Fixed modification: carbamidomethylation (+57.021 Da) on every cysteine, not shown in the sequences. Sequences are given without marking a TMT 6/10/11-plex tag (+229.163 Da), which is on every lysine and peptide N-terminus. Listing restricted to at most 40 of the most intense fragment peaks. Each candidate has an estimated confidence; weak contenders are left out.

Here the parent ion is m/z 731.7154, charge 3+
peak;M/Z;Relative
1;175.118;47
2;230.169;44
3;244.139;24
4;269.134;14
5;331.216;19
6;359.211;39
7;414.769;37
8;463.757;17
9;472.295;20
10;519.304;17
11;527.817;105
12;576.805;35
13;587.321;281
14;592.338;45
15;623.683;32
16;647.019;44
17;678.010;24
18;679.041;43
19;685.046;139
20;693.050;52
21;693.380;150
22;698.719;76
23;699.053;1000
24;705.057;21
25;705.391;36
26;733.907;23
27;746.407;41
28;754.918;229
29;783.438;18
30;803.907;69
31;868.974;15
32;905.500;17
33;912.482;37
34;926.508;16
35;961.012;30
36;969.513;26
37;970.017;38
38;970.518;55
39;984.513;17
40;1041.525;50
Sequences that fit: {"EIDPVEEPEAKRS[Phospho]R": 0.99}
Modifications: phosphorylation on S13; Calculated mass: 2192.1244 Da; Mass error: -0.0 ppm; Share of listed intensity explained: 72%; Organism: Danio rerio; Observed mass: 2192.124 Da; Stretches of unproven order: P4-V5, P8-E9, A10-S13
What each peak is: 175.12 (y1), 230.17 (intact tag), 244.14 (y2-H3PO4), 331.22 (a1), 359.21 (b1), 414.77 (y5-H3PO4++), 463.76 (y5++), 472.30 (b2), 527.82 (y7-H3PO4++), 576.81 (y7++), 587.32 (b3), 592.34 (y8-H3PO4++), 699.05 (precursor-H3PO4+++), 754.92 (y11-H3PO4++), 783.44 (b5), 803.91 (y11++), 868.97 (y13-H3PO4++), 912.48 (b6), 926.51 (y5), 961.01 (b13-H3PO4++), 1041.53 (b7)

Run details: Species sampled: Danio rerio. The sample: material: liver; extract: IMAC phosphopeptide enrichment; tmt mix: wild type and elovl6 knockout livers. Proteolysis: trypsin. The instrument in this experiment was Q Exactive Plus; ions were fragmented by HCD.